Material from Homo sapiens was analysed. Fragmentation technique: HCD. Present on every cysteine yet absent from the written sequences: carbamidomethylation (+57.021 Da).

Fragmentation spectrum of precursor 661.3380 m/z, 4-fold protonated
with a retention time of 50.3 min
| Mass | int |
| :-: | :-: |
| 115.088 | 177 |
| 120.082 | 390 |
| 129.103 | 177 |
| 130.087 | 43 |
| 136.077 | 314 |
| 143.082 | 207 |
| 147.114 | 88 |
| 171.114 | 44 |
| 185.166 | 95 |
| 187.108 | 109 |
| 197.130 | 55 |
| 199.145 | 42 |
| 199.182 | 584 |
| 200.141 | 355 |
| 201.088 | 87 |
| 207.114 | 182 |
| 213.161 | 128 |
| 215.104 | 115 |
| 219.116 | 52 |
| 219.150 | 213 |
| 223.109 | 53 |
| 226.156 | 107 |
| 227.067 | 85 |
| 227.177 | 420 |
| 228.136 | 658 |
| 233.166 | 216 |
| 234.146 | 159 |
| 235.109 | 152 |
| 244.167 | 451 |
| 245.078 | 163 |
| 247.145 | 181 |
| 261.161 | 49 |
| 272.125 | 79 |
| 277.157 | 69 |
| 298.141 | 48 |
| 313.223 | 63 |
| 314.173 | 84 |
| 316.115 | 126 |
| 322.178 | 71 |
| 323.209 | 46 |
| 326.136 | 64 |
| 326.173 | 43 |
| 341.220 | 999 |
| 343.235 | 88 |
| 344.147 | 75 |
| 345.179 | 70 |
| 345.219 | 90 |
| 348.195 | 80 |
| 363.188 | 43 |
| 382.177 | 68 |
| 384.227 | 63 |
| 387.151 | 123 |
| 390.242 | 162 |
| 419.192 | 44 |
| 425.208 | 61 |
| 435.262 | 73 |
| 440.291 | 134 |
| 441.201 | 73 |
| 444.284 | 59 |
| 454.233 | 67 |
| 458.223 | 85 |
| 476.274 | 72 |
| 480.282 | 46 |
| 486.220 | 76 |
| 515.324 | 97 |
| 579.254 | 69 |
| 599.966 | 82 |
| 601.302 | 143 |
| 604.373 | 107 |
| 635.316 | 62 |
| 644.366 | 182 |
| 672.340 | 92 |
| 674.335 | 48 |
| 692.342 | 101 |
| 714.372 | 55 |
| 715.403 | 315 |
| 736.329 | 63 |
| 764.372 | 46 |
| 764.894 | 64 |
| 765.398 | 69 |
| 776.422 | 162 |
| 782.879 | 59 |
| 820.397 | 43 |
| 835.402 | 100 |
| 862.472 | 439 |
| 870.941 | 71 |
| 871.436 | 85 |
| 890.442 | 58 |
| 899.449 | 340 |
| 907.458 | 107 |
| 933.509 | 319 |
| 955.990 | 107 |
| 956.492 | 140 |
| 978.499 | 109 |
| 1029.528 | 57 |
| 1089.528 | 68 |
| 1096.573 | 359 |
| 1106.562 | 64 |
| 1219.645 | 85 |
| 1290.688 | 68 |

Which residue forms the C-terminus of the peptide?
Lysine, i.e. K.

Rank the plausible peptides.
AAEDVVFIGPDTHAIQAMGDKIESK (99%)

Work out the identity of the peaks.
immonium F: 120.082
y17²⁺: 899.449
b2: 143.082
y1-H2O: 129.103
a2: 115.088
y7: 776.422
y2: 234.146
y18²⁺ M+1: 956.492
int AED: 316.115
b4: 387.151
y9: 978.499
y5: 604.373
y8: 907.458
y18²⁺: 955.990
y1: 147.114
y16²⁺ M+1: 871.436
y11: 1219.645
int DVV: 314.173
y17³⁺: 599.966
b3: 272.125
b5: 486.220
int EDV: 344.147
y4: 476.274
y16²⁺: 870.941
y3-H2O: 345.179
y14²⁺ M+1: 765.398
y12: 1290.688
y10-NH3: 1089.528
y8²⁺: 454.233
y10: 1106.562
int EDV-H2O: 326.136
y14²⁺: 764.894
int AIQA: 384.227
int PDTHAI: 635.316
y8-NH3: 890.442
y19²⁺: 1029.528
y13²⁺: 714.372
y1-NH3: 130.087
y3: 363.188
Probably co-isolated: LLYAFAEATVPK (2+, m/z 661.88): b2 227.177, y2 244.167, y3 343.235, b3 390.242, y4 444.284, y5 515.324, y6 644.366, y7 715.403, y8 862.472, y9 933.509, y10 1096.573